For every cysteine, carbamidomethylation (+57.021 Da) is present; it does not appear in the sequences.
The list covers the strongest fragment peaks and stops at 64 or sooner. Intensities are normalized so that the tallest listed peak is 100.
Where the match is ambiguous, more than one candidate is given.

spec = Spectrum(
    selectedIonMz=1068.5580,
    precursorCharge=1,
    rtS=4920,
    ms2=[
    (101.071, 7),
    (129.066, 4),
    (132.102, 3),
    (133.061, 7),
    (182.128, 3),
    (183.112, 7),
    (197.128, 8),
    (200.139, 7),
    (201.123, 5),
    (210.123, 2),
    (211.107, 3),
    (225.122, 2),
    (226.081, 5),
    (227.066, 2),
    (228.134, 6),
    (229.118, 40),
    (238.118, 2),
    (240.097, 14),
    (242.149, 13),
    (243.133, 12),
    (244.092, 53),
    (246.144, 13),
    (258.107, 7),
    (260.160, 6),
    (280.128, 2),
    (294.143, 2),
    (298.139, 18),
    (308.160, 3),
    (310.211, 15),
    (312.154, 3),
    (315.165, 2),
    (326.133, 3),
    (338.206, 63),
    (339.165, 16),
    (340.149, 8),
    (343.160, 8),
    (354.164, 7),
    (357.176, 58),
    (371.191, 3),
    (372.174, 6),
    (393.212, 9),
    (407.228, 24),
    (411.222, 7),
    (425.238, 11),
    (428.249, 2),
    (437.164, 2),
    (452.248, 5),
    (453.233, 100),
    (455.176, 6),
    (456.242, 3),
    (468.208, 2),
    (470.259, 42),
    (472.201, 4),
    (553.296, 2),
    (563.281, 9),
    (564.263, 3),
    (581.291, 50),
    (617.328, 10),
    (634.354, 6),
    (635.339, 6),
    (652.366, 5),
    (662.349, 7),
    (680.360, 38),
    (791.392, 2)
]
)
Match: [-17.0265]-QLLDQVEQI (0.99)
Molecular formula: C47H77N11O17
Monoisotopic mass: 1067.5499 Da
Explained intensity: 74%
Bonds covered: 7 of 8
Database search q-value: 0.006
Neutral mass: 1067.551 Da
Residues whose order the peaks leave open: Q1-L2
Fragment matches:
453.233,b4
338.206,b3
357.176,LDQ internal
244.092,DQ internal
581.291,b5
470.259,y4-H2O
229.118,LD internal
680.360,b6
310.211,a3
240.097,EQ-H2O internal
242.149,y2-H2O
425.238,a4
563.281,b5-H2O
197.128,a2
343.160,DQV internal
258.107,EQ internal
662.349,b6-H2O
101.071,immonium Q
200.139,QV-CO internal
260.160,y2
228.134,QV internal
652.366,a6
201.123,LD-CO internal
472.201,DQVE internal
564.263,b5-NH3
371.191,y3-H2O
456.242,LDQV internal
132.102,y1
225.122,b2
791.392,b7-H2O
553.296,a5

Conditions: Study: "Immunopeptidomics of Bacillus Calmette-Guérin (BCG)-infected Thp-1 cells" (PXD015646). Sample conditions: organism: Homo sapiens infected with Mycobacterium bovis BCG; strain: THP-1; material: macrophage-like cells (PMA-differentiated); treatment: infection with BCG-GFP; extract: HLA class I-bound peptides (W6/32 immunoprecipitation); fraction: pooled even HPLC fractions. No protease step here; the peptides were measured undigested. Tandem mass spectra were obtained on Orbitrap Fusion Lumos.